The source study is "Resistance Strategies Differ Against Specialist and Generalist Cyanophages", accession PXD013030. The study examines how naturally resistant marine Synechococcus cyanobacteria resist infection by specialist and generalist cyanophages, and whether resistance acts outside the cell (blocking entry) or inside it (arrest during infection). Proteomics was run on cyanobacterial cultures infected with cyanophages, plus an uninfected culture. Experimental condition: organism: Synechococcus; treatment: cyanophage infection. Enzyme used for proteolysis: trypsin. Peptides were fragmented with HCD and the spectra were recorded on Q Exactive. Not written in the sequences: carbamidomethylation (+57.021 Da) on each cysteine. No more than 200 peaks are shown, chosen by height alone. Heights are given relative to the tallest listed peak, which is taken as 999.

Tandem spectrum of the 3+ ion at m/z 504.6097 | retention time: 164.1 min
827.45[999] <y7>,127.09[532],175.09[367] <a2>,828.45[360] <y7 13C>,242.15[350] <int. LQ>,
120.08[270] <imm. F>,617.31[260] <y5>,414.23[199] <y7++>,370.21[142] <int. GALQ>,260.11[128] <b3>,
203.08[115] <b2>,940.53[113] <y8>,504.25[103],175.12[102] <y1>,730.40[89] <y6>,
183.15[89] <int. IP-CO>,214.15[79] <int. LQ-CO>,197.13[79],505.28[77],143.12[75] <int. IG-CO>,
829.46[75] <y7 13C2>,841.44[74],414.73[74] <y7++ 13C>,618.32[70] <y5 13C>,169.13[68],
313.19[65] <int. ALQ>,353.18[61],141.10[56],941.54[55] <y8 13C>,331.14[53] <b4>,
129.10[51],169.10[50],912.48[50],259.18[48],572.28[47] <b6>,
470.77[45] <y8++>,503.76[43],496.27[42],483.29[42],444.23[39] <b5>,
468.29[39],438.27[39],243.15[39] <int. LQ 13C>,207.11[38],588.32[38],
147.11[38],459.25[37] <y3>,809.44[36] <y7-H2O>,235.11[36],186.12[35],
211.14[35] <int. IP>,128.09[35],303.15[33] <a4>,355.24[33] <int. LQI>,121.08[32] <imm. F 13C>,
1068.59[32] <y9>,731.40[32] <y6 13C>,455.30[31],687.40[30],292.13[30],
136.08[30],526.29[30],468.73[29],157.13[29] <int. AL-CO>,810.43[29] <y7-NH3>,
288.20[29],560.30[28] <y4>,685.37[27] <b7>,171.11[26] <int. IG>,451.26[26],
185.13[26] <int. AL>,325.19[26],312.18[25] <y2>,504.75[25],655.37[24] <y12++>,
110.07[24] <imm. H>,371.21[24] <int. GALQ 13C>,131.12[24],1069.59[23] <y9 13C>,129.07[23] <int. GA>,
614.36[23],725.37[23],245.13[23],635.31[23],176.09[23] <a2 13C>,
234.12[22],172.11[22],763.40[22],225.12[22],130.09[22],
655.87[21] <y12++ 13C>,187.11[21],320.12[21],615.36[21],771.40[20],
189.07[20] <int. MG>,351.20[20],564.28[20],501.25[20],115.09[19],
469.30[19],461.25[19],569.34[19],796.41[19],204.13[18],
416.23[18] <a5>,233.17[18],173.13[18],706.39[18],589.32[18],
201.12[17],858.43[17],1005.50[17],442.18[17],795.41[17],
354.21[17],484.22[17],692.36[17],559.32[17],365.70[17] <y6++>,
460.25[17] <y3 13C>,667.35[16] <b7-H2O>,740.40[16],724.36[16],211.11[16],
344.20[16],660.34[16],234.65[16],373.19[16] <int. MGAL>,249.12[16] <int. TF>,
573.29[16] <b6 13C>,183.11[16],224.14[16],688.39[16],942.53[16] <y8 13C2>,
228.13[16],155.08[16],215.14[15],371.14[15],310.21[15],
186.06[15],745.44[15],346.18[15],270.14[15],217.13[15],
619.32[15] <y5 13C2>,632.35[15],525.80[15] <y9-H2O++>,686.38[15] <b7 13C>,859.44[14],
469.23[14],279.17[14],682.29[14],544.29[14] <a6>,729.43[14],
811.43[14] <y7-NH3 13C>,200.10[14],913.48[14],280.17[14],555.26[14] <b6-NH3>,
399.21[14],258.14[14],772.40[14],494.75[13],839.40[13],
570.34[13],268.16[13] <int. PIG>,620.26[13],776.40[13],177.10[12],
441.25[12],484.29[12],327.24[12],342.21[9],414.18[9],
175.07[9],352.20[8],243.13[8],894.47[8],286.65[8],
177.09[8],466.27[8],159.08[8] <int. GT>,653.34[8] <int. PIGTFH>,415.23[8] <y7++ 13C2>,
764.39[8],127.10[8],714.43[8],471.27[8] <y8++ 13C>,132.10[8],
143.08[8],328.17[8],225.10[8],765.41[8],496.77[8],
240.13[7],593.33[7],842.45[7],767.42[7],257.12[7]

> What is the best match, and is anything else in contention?
1) AMGALQIPIGTFHR [high, 99%]

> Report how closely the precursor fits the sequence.
From the calculated m/z, 504.6099, an error of -0.4 ppm follows.

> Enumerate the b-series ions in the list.
b2, b3, b4, b5, b6 and b7.